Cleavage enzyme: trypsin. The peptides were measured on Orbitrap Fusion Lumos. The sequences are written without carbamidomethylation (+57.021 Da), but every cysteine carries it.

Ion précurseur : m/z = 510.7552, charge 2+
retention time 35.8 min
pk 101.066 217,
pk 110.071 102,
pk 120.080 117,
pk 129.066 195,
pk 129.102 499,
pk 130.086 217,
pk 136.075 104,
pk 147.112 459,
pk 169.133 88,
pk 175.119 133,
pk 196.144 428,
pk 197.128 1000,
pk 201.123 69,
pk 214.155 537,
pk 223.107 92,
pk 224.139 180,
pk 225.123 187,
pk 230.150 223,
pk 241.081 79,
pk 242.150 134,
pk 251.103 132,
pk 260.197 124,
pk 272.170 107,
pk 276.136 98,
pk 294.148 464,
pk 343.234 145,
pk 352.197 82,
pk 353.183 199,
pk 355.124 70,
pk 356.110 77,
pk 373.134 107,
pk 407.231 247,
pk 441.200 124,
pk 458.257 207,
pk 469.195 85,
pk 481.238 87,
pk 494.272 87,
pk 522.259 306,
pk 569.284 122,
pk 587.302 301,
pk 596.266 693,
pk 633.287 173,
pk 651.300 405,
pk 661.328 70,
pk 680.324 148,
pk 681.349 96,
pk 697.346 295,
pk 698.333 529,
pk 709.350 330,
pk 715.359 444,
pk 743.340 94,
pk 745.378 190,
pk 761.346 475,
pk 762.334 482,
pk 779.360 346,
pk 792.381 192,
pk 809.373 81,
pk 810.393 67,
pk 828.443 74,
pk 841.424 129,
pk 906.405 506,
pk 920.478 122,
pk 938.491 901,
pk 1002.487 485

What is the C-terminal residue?
K, lysine.

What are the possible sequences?
QIQEDIM(ox)K, 99%

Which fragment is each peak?
y1 147.112
y2 294.148
y3 407.231
y4 522.259
y5 651.300
y6 779.360
b2 242.150
y1-H2O 129.102
y1-NH3 130.086
y2-CH4SO 230.150
y2-H2O 276.136
y3-CH4SO 343.234
y4-CH4SO 458.257
y5-CH4SO 587.302
y5-H2O 633.287
y6-CH4SO 715.359
y6-H2O 761.346
y6-NH3 762.334
y7-CH4SO 828.443
b2-H2O 224.139
b2-NH3 225.123
b3-H2O 352.197
b3-NH3 353.183
b4-H2O 481.238
b5-H2O 596.266
b6-H2O 709.350
b7-CH4SO 810.393
a2 214.155
int(QED-H2O) 355.124
int(QED) 373.134